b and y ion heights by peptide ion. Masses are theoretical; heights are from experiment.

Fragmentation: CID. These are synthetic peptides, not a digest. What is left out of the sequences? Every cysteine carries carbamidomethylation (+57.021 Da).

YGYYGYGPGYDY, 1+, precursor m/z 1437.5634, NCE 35
460.17 1 y3
517.19 1 y4
547.22 1 b4
604.24 4 b5
614.25 62 y5
671.27 100 y6
767.30 11 b6
824.33 8 b7
834.33 25 y7
891.35 34 y8
921.38 5 b8
978.40 9 b9
1054.42 31 y9
1141.46 34 b10
1217.48 12 y10
1256.49 62 b11
1274.50 2 y11

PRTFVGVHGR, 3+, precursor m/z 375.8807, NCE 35
175.12 21 y1
178.11 1 b3^2
185.10 27 y3^2
232.14 16 y2
234.64 5 y4^2
251.64 3 b4^2
254.16 3 b2
263.15 11 y5^2
329.69 2 b6^2
355.21 9 b3
369.20 100 y3
379.22 1 b7^2
386.22 2 y7^2
447.75 5 b8^2
468.27 7 y4
476.26 2 b9^2
502.28 14 b4
514.79 1 y9^2
525.29 21 y5
601.35 5 b5
624.36 1 y6
658.37 19 b6
757.44 9 b7
771.43 1 y7

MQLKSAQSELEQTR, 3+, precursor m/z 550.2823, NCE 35
175.12 2 y1
202.62 1 y3^2
251.15 1 b4^2
260.11 32 b2
267.14 1 y4^2
276.17 10 y2
323.68 14 y5^2
330.18 3 b6^2
373.19 15 b3
388.20 2 y6^2
394.21 13 b7^2
404.23 32 y3
431.72 15 y7^2
437.73 10 b8^2
495.75 5 y8^2
501.29 7 b4
531.26 1 y9^2
533.27 98 y4
558.79 15 b10^2
574.78 1 y10^2
588.32 2 b5
623.31 10 b11^2
638.83 19 y11^2
646.35 79 y5
659.35 7 b6
687.34 19 b12^2
695.37 100 y12^2
737.86 6 b13^2
759.40 55 y13^2
775.39 14 y6
787.41 17 b7
862.43 26 y7
874.45 6 b8
990.49 1 y8
1003.49 14 b9
1061.52 1 y9
1116.57 2 b10
1148.55 1 y10
1245.61 1 b11